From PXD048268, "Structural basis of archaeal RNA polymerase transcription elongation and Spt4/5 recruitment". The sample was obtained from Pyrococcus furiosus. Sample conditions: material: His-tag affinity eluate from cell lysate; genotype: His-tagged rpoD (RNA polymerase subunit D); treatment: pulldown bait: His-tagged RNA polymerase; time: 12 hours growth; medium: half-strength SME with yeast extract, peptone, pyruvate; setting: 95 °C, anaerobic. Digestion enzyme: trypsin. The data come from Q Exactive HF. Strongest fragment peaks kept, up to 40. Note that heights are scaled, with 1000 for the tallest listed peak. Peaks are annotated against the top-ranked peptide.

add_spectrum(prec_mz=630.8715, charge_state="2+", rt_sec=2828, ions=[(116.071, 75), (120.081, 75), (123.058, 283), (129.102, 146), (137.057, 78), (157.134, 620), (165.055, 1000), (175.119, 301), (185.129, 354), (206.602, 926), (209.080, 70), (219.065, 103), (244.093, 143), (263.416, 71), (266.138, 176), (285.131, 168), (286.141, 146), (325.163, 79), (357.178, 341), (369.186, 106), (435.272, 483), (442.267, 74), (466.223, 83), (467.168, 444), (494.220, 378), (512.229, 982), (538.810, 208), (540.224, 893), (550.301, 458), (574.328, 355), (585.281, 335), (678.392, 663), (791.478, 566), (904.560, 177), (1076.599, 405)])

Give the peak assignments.
175.119 y1, 435.272 y3, 550.301 y4, 678.392 y5, 791.478 y6, 904.560 y7, 538.810 y9++, 574.328 y10++, 185.129 b2, 357.178 b4, 157.134 a2, 244.093 int. AGD, 286.141 int. GDL, 120.081 imm F

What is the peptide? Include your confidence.
LAGDLLKDLFR
How sure: 0.99

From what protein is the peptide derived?
DNA-directed RNA polymerase subunit beta (PF1564, Q8U0M3), residues 347 to 357.

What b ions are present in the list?
b2 and b4.